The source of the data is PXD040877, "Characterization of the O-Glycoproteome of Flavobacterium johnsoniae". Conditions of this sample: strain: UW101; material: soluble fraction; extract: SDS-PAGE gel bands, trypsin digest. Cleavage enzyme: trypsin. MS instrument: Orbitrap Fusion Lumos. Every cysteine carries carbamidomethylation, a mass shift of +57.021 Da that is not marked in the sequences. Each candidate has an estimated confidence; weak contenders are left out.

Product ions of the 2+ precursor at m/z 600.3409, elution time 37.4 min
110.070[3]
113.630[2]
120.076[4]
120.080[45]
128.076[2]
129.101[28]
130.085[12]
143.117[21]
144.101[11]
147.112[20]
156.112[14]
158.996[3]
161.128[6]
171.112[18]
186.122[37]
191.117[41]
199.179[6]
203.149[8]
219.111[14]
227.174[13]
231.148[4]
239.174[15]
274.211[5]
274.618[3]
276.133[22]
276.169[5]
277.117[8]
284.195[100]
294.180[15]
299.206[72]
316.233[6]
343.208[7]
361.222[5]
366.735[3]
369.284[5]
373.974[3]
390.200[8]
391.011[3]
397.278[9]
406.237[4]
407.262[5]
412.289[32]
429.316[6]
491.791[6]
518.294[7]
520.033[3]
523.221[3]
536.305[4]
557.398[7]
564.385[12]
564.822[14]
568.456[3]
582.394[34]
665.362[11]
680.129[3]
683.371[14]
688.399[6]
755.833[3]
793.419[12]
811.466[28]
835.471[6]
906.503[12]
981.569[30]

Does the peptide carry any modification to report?
No modification to report.

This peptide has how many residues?
10 residues in total.

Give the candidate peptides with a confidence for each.
AFGIKFELFK
Confidence: 99%
Lower-ranked matches: none close

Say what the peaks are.
y1 = 147.11; y2 = 294.18; y3 = 407.26; y4 = 536.31; y5 = 683.37; y6 = 811.47; y6(2+) = 406.24; y8 = 981.57; y9(2+) = 564.82; b2 = 219.11; b3 = 276.13; b7 = 793.42; b8 = 906.50; y1-H2O = 129.10; y1-NH3 = 130.09; y2-H2O = 276.17; y4-H2O = 518.29; y5-H2O = 665.36; a2 = 191.12; internal-GIK = 299.21; internal-FEL = 390.20; imm(F) = 120.08

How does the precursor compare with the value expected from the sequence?
We calculate m/z 600.3448, so the error is -6.5 ppm.

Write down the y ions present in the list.
y1, y2, y3, y4, y5, y6, y8 and y9.